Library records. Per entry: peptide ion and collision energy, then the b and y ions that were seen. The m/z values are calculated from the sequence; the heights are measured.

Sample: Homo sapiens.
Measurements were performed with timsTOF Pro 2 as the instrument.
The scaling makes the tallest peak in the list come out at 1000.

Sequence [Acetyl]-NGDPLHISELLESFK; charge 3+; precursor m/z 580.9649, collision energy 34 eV
(433.237 1000) y7^2
(510.256 792) y4
(539.246 753) b5
(623.340 792) y5
(724.357 610) b13^2
(865.467 779) y7

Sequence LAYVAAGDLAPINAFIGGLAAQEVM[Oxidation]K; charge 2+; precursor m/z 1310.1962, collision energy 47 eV
(294.148 631) y2
(522.259 323) y4
(589.334 569) b6
(646.356 154) b7
(761.383 200) b8
(874.467 769) b9
(945.504 892) b10
(1019.519 677) y10
(1042.557 1000) b11
(1155.641 185) b12
(1340.721 539) b14
(1674.888 677) y16

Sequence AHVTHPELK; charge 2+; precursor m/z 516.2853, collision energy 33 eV
(209.103 348) b2
(308.172 1000) b3
(389.239 385) y3
(486.292 373) y4
(546.278 503) b5
(623.351 335) y5
(724.399 56) y6
(823.467 124) y7

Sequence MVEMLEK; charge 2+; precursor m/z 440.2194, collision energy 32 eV
(276.155 762) y2
(360.159 638) b3
(389.239 1000) y3
(520.280 686) y4
(649.323 924) y5
(733.326 733) b6
(748.391 943) y6

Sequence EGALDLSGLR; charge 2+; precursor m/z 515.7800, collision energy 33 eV
(345.224 453) y3
(432.257 1000) y4
(486.219 80) b5
(545.341 284) y5
(660.367 573) y6
(773.452 902) y7
(844.489 351) y8
(901.510 293) y9

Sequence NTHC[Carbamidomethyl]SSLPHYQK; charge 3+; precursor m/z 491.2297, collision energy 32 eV
(438.235 364) y3
(513.187 791) b4
(600.219 600) b5
(672.346 436) y5
(687.252 1000) b6
(785.430 382) y6
(800.336 400) b7
(872.462 845) y7
(959.495 373) y8

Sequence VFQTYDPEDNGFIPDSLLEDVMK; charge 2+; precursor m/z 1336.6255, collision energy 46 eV
(492.249 524) y4
(639.314 361) b5
(734.375 688) y6
(754.341 803) b6
(1095.463 705) b9
(1146.571 721) y10
(1209.506 574) b10
(1266.527 1000) b11
(1463.745 164) y13

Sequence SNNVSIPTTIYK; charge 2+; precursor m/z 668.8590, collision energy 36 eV
(316.125 366) b3
(524.308 1000) y4
(722.408 571) y6
(835.492 473) y7
(922.524 759) y8
(1021.593 322) y9
(1135.636 348) y10

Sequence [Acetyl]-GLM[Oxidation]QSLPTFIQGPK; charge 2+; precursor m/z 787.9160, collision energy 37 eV
(244.166 498) y2
(360.159 173) b3
(688.333 346) b6
(689.398 392) y6
(785.386 262) b7
(790.446 194) y7
(887.499 1000) y8

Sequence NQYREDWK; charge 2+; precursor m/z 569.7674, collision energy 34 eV
(333.192 704) y2
(562.273 335) b4
(577.262 717) y4
(733.363 572) y5
(806.343 1000) b6
(896.426 500) y6
(992.422 158) b7

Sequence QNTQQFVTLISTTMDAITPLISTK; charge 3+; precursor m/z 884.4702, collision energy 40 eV
(335.193 522) y3
(344.156 459) b3
(448.277 946) y4
(472.215 757) b4
(561.361 315) y5
(595.328 504) y11^2
(600.274 306) b5
(645.852 973) y12^2
(658.413 1000) y6
(759.461 658) y7
(846.410 459) b7
(872.545 333) y8
(943.582 306) y9
(947.458 522) b8
(1058.609 378) y10
(1060.542 360) b9
(1189.650 469) y11
(1290.697 216) y12
(1478.777 406) y14

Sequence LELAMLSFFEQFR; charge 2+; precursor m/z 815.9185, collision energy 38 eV
(243.134 568) b2
(356.218 515) b3
(427.255 182) b4
(450.246 386) y3
(558.296 394) b5
(579.289 76) y4
(671.380 364) b6
(726.357 508) y5
(758.412 538) b7
(873.425 371) y6
(960.457 1000) y7
(1052.548 167) b9
(1073.542 402) y8
(1204.582 409) y9
(1275.619 242) y10
(1388.703 227) y11